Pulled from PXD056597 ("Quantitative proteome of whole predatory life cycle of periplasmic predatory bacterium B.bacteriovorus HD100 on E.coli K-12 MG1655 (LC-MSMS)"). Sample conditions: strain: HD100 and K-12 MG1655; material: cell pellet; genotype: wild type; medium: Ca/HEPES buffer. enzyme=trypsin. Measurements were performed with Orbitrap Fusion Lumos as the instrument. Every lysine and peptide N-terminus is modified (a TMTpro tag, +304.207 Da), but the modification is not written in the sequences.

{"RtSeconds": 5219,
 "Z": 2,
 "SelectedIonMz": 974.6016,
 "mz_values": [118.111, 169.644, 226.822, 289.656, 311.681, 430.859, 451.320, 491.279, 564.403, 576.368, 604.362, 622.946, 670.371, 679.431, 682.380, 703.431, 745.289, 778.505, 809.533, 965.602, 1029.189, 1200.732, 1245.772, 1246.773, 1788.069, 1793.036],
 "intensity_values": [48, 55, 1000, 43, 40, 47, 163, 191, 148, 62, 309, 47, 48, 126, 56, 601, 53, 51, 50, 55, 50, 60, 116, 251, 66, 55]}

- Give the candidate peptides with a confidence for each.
  GELVPIASVVDIK
Chance of being right: 99%

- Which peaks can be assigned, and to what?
  451.320 = y1 | 491.279 = b2 | 564.403 = y2 | 576.368 = a3 | 604.362 = b3 | 679.431 = y3 | 703.431 = b4 | 778.505 = y4 | 965.602 = prec-H2O^2 | 1245.772 = y9

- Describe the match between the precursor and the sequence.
  Calculated m/z: 974.6024; error: -0.8 ppm.